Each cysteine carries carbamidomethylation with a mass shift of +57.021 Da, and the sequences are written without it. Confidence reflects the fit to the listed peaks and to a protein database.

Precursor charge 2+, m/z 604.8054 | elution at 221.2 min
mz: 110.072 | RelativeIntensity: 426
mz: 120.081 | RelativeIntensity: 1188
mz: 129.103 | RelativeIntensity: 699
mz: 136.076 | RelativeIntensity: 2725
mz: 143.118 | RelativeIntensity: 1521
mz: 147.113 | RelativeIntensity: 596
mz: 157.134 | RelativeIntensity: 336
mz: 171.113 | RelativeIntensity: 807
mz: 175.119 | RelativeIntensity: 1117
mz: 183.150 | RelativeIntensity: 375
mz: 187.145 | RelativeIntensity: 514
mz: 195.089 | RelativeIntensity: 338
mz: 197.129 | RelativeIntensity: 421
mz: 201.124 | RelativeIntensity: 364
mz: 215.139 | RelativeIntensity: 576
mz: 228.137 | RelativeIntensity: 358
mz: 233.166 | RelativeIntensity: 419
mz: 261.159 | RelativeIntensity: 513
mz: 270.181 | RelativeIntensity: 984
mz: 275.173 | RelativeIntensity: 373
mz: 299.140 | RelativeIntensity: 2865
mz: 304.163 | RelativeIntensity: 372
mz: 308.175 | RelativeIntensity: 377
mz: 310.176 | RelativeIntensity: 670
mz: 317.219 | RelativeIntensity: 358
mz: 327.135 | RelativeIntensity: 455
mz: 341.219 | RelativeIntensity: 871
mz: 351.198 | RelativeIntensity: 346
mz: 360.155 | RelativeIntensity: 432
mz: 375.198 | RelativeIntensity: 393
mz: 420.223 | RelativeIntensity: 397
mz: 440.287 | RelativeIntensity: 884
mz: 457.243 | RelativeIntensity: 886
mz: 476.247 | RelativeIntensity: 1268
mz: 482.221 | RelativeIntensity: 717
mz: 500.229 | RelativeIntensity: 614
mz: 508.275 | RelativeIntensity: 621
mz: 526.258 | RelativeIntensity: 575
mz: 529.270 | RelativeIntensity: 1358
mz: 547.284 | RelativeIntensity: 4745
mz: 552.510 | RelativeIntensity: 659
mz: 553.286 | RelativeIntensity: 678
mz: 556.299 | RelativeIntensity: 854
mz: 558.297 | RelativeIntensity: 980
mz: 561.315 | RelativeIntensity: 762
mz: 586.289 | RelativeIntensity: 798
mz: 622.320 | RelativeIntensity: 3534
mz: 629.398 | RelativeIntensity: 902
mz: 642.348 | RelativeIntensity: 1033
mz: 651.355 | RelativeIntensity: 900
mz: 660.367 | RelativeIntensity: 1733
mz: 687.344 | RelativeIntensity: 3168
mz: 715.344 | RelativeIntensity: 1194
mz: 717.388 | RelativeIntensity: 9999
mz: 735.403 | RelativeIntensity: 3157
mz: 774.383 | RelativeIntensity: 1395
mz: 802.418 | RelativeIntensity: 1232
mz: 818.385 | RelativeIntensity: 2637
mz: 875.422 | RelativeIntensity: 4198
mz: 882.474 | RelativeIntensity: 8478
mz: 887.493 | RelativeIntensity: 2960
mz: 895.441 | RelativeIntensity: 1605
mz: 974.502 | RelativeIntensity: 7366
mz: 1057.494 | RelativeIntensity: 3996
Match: YYFLSW[Dioxidation]LGK 90%
Modifications: dioxidation on W6; Calculated mass: 1207.5914 Da; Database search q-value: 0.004; Source protein: Glycerophosphodiester phosphodiesterase family protein (BN1205_078070, B9PLI7); Protein positions: 259-267; Protein's organism: Toxoplasma gondii
Fragment annotation:
mz: 110.072 | RelativeIntensity: 426 | annotation: ?
mz: 120.081 | RelativeIntensity: 1188 | annotation: imm F
mz: 129.103 | RelativeIntensity: 699 | annotation: y1-H2O
mz: 136.076 | RelativeIntensity: 2725 | annotation: imm Y
mz: 143.118 | RelativeIntensity: 1521 | annotation: ?
mz: 147.113 | RelativeIntensity: 596 | annotation: y1
mz: 157.134 | RelativeIntensity: 336 | annotation: ?
mz: 171.113 | RelativeIntensity: 807 | annotation: ?
mz: 175.119 | RelativeIntensity: 1117 | annotation: ?
mz: 183.150 | RelativeIntensity: 375 | annotation: ?
mz: 187.145 | RelativeIntensity: 514 | annotation: ?
mz: 195.089 | RelativeIntensity: 338 | annotation: ?
mz: 197.129 | RelativeIntensity: 421 | annotation: ?
mz: 201.124 | RelativeIntensity: 364 | annotation: ?
mz: 215.139 | RelativeIntensity: 576 | annotation: ?
mz: 228.137 | RelativeIntensity: 358 | annotation: ?
mz: 233.166 | RelativeIntensity: 419 | annotation: ?
mz: 261.159 | RelativeIntensity: 513 | annotation: ?
mz: 270.181 | RelativeIntensity: 984 | annotation: ?
mz: 275.173 | RelativeIntensity: 373 | annotation: ?
mz: 299.140 | RelativeIntensity: 2865 | annotation: a2
mz: 304.163 | RelativeIntensity: 372 | annotation: ?
mz: 308.175 | RelativeIntensity: 377 | annotation: ?
mz: 310.176 | RelativeIntensity: 670 | annotation: ?
mz: 317.219 | RelativeIntensity: 358 | annotation: y3
mz: 327.135 | RelativeIntensity: 455 | annotation: b2
mz: 341.219 | RelativeIntensity: 871 | annotation: ?
mz: 351.198 | RelativeIntensity: 346 | annotation: ?
mz: 360.155 | RelativeIntensity: 432 | annotation: ?
mz: 375.198 | RelativeIntensity: 393 | annotation: ?
mz: 420.223 | RelativeIntensity: 397 | annotation: ?
mz: 440.287 | RelativeIntensity: 884 | annotation: ?
mz: 457.243 | RelativeIntensity: 886 | annotation: ?
mz: 476.247 | RelativeIntensity: 1268 | annotation: ?
mz: 482.221 | RelativeIntensity: 717 | annotation: ?
mz: 500.229 | RelativeIntensity: 614 | annotation: ?
mz: 508.275 | RelativeIntensity: 621 | annotation: ?
mz: 526.258 | RelativeIntensity: 575 | annotation: ?
mz: 529.270 | RelativeIntensity: 1358 | annotation: ?
mz: 547.284 | RelativeIntensity: 4745 | annotation: ?
mz: 552.510 | RelativeIntensity: 659 | annotation: ?
mz: 553.286 | RelativeIntensity: 678 | annotation: ?
mz: 556.299 | RelativeIntensity: 854 | annotation: ?
mz: 558.297 | RelativeIntensity: 980 | annotation: ?
mz: 561.315 | RelativeIntensity: 762 | annotation: ?
mz: 586.289 | RelativeIntensity: 798 | annotation: ?
mz: 622.320 | RelativeIntensity: 3534 | annotation: y5
mz: 629.398 | RelativeIntensity: 902 | annotation: ?
mz: 642.348 | RelativeIntensity: 1033 | annotation: ?
mz: 651.355 | RelativeIntensity: 900 | annotation: ?
mz: 660.367 | RelativeIntensity: 1733 | annotation: ?
mz: 687.344 | RelativeIntensity: 3168 | annotation: ?
mz: 715.344 | RelativeIntensity: 1194 | annotation: ?
mz: 717.388 | RelativeIntensity: 9999 | annotation: y6-H2O
mz: 735.403 | RelativeIntensity: 3157 | annotation: y6
mz: 774.383 | RelativeIntensity: 1395 | annotation: ?
mz: 802.418 | RelativeIntensity: 1232 | annotation: ?
mz: 818.385 | RelativeIntensity: 2637 | annotation: ?
mz: 875.422 | RelativeIntensity: 4198 | annotation: ?
mz: 882.474 | RelativeIntensity: 8478 | annotation: y7
mz: 887.493 | RelativeIntensity: 2960 | annotation: ?
mz: 895.441 | RelativeIntensity: 1605 | annotation: ?
mz: 974.502 | RelativeIntensity: 7366 | annotation: ?
mz: 1057.494 | RelativeIntensity: 3996 | annotation: ?

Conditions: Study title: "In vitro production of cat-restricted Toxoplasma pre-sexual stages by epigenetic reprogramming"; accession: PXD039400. Organisms in this study: Homo sapiens and Toxoplasma gondii RH. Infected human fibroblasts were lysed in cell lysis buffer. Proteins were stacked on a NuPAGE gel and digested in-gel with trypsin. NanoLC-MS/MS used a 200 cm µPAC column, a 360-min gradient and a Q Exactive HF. Recorded for this sample: strain: RH AP2XII-1 mAID / AP2XI-2 mAID; material: infected human foreskin fibroblast cells; genotype: AP2XII-1 and AP2XI-2 conditional double knockdown (auxin-inducible degron); treatment: indole-3-acetic acid (AP2 depletion); time: 48 h; medium: DMEM with 10% fetal bovine serum. Digested with trypsin. Acquired on Q Exactive HF.